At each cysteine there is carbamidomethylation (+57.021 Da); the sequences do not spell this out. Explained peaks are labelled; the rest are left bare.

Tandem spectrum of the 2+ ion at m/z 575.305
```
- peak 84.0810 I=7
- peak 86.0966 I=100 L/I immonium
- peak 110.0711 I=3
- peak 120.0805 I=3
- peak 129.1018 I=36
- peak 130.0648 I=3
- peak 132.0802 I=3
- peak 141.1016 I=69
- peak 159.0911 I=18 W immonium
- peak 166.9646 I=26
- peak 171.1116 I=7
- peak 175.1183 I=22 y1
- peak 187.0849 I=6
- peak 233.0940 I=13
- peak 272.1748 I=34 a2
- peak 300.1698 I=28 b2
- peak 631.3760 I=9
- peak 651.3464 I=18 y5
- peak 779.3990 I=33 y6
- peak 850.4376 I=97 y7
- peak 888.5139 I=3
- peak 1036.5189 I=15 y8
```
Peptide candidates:
- IWAQAEYLR [99%]
Theoretical neutral mass: 1148.5978 Da
Matched intensity: 66%
Backbone bonds with an ion: 5 of 8
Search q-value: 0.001
Precursor neutral mass: 1148.595 Da

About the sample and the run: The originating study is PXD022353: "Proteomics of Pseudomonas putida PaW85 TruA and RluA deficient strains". The biological source of the sample is Pseudomonas putida KT2440. Sample conditions: strain: PaW85 (KT2440 isogenic); material: whole cells; genotype: wild type; medium: M9 glucose + casamino acids; time: mid-log phase. The peptides come from proteins digested with trypsin. These spectra were measured on LTQ Orbitrap XL.